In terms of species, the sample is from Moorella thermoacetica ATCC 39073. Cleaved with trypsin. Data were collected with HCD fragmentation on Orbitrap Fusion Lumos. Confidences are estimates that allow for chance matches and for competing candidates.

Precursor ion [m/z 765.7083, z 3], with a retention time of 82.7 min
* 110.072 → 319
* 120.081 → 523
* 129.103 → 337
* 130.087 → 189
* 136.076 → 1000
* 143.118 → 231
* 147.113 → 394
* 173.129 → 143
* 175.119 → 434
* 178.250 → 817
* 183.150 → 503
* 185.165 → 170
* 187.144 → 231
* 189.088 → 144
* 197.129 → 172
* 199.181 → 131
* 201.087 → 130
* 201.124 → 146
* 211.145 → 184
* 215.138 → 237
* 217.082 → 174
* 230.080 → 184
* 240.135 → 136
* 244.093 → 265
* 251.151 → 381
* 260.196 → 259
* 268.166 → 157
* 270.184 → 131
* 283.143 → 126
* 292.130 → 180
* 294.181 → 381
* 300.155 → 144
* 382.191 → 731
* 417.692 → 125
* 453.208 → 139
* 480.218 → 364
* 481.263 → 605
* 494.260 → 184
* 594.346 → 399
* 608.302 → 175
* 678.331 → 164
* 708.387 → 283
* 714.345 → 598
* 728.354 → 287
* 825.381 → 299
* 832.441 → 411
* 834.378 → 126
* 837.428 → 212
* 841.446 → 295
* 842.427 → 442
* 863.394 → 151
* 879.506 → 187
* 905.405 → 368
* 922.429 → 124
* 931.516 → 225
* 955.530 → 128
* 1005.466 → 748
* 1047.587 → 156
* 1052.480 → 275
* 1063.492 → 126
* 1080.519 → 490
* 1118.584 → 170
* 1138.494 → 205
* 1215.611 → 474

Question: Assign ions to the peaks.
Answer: 110.072 immonium H, 120.081 immonium F, 129.103 y1-H2O, 130.087 y1-NH3, 136.076 immonium Y, 147.113 y1, 183.150 internal-PI-CO, 201.087 internal-AE, 211.145 internal-PI, 244.093 internal-NE, 251.151 b2, 292.130 internal-YQ, 294.181 y2, 382.191 b3, 481.263 b4, 494.260 y4, 594.346 b5, 608.302 y10++, 708.387 b6, 714.345 y6, 825.381 y7-NH3, 837.428 b7, 1005.466 y8, 1063.492 b9-NH3, 1080.519 b9, 1215.611 y10

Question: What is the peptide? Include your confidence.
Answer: IHMVINEQDPIYQGYAEFK (high)

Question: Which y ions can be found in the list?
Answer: y1, y2, y4, y6, y8 and y10.

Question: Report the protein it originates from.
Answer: TRAP dicarboxylate transporter, DctP subunit (Moth_0422, Q2RLD6), residues 41 to 59; it is shared, with other genes numbering 1.